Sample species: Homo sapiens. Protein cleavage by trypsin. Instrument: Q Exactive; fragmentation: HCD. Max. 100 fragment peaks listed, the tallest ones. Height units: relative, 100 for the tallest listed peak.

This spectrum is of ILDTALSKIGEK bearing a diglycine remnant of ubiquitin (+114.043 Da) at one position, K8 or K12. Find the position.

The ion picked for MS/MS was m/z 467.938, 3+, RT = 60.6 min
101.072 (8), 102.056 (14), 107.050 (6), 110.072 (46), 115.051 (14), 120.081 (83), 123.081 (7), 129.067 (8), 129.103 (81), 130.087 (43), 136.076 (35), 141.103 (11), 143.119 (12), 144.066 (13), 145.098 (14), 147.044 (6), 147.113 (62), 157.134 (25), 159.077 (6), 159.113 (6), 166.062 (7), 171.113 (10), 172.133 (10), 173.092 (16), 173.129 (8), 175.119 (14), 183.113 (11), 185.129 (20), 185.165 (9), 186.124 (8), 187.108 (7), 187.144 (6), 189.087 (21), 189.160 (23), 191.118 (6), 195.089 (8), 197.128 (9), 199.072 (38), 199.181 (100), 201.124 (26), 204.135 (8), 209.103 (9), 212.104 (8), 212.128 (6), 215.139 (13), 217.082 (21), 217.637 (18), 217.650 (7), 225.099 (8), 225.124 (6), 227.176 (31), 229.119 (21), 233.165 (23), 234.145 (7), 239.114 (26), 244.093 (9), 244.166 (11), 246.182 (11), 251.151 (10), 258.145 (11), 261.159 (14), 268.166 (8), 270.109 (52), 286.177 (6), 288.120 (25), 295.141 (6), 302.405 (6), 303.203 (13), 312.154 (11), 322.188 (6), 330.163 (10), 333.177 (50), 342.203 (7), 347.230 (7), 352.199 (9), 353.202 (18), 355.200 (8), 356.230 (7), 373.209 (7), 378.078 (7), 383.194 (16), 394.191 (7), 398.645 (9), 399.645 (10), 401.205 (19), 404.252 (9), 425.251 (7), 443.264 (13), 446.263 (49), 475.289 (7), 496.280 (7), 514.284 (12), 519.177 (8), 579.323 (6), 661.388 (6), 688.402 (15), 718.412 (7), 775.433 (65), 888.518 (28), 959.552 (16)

A modification at K8 accounts for y1 at 147.113, y3 at 333.177 and y4 at 446.263, whereas one at K12 does not. The modification sits at K8, so the peptide is ILDTALSK(+114.04)IGEK.

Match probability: 0.99
Fragment assignments:
102.06 → E immonium
129.10 → y1-H2O
130.09 → y1-NH3
147.11 → y1
199.18 → a2
227.18 → b2
258.15 → y2-H2O
268.17 → internal-TAL-H2O
270.11 → internal-DTA-H2O
286.18 → internal-TAL
288.12 → internal-DTA
333.18 → y3
342.20 → b3
373.21 → internal-TALS
401.21 → internal-LDTA
425.25 → internal-LSK(+114.04)-H2O
443.26 → internal-LSK(+114.04)
446.26 → y4
496.28 → b5-H2O
514.28 → b5
688.40 → y5
775.43 → y6
888.52 → y7
959.55 → y8